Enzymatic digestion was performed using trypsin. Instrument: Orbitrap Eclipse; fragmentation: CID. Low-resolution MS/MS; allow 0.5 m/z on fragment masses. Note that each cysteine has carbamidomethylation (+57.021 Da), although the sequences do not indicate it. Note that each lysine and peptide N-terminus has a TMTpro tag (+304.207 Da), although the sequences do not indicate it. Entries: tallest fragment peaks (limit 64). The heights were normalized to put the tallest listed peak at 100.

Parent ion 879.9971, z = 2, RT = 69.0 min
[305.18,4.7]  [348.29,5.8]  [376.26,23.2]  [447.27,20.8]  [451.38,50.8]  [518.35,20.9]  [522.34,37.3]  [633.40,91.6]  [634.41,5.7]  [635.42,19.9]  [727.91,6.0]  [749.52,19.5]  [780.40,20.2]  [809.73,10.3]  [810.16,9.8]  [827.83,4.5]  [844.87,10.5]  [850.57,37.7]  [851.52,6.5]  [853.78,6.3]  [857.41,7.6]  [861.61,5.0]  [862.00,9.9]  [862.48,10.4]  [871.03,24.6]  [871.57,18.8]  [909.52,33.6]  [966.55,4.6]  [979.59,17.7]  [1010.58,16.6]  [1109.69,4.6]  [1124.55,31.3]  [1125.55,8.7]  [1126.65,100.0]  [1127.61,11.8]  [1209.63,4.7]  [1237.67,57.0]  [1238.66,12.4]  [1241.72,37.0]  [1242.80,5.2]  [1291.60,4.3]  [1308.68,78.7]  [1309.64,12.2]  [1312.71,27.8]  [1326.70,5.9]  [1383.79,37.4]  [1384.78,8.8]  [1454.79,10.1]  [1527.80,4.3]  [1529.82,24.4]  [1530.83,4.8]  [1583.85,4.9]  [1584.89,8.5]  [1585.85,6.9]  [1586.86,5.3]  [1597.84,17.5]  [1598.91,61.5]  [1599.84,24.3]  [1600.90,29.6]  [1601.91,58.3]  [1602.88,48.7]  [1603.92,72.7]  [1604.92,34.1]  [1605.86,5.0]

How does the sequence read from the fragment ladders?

The precursor m/z of 879.9971 at charge 2+ translates to a neutral mass of 1757.980 Da.

From a start of water plus a proton (19.018), the y ions read from the C-terminal end:
y1 451.38: +432.36 = K(+304.21)
y2 522.34: +70.96 = A
y3 635.42: +113.08 = L/I
y4 749.52: +114.10 = N
y5 850.57: +101.05 = T
y6 979.59: +129.02 = E
y7 1126.65: +147.06 = F
y8 1241.72: +115.07 = D
y9 1312.71: +70.99 = A
y10 1383.79: +71.08 = A
What is left from the last y ion to MH+: 375.20 = A with the terminal +304.21

Reading from the N-terminal end, the b series starts at a proton (1.007):
b1 376.26: +375.25 = A with the terminal +304.21
b2 447.27: +71.01 = A
b3 518.35: +71.08 = A
b4 633.40: +115.05 = D
b5 780.40: +147.00 = F
b6 909.52: +129.12 = E
b7 1010.58: +101.06 = T
b8 1124.55: +113.97 = N
b9 1237.67: +113.12 = L/I
b10 1308.68: +71.01 = A
From the last b ion to the whole peptide (MH+, less water): 432.30 = K(+304.21)

The matching sequence is AAADFETNLAK, which has a calculated mass of 1757.981 Da. The mass differences alone cannot distinguish L from I.

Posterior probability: 0.99
Labelled peaks: 348.29 -> a1; 376.26 -> b1; 447.27 -> b2; 451.38 -> y1; 518.35 -> b3; 522.34 -> y2; 633.40 -> b4; 634.41 -> b4 isotope; 635.42 -> y3; 749.52 -> y4; 780.40 -> b5; 850.57 -> y5; 851.52 -> y5 isotope; 871.03 -> parent-H2O++; 909.52 -> b6; 979.59 -> y6; 1010.58 -> b7; 1109.69 -> y7-NH3; 1124.55 -> b8; 1125.55 -> b8 isotope; 1126.65 -> y7; 1127.61 -> y7 isotope; 1209.63 -> a9; 1237.67 -> b9; 1238.66 -> b9 isotope; 1241.72 -> y8; 1242.80 -> y8 isotope; 1291.60 -> b10-NH3; 1308.68 -> b10; 1309.64 -> b10 isotope; 1312.71 -> y9; 1383.79 -> y10; 1384.78 -> y10 isotope